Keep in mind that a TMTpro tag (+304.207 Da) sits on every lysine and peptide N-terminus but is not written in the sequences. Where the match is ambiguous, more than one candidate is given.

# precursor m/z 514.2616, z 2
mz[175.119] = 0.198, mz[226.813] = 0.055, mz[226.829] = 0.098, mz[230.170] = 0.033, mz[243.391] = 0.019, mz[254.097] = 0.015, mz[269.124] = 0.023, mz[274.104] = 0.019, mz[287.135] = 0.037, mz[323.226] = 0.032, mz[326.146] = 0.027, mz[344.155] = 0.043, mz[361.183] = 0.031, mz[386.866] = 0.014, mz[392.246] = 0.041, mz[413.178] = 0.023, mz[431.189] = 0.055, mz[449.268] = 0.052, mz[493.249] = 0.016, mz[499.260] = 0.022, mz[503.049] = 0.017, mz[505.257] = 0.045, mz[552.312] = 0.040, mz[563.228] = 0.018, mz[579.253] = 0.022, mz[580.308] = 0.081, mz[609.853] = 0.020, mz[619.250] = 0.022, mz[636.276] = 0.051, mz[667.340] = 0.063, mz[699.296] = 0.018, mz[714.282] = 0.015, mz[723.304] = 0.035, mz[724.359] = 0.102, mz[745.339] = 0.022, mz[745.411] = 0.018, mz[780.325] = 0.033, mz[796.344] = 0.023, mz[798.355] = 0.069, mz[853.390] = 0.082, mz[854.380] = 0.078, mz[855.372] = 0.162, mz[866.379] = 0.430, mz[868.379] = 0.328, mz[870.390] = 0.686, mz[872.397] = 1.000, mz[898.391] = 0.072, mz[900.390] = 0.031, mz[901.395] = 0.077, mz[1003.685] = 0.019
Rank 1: SGMSGER [very strong, 99%]
PTMs: only the fixed ones; Precursor error: -0.2 ppm; Cleavages seen: 6 of 6; Residues whose order the peaks leave open: none
Explained peaks: 175.119 y1 | 274.104 internal SGE | 287.135 y2-NH3 | 344.155 y3-NH3 | 361.183 y3 | 392.246 b1 | 431.189 y4-NH3 | 449.268 b2 | 505.257 precursor-H2O++ | 552.312 a3 | 579.253 y5 | 580.308 b3 | 619.250 y6-NH3 | 636.276 y6 | 667.340 b4 | 724.359 b5

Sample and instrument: The digest was prepared with trypsin. Data acquired on Orbitrap Fusion Lumos.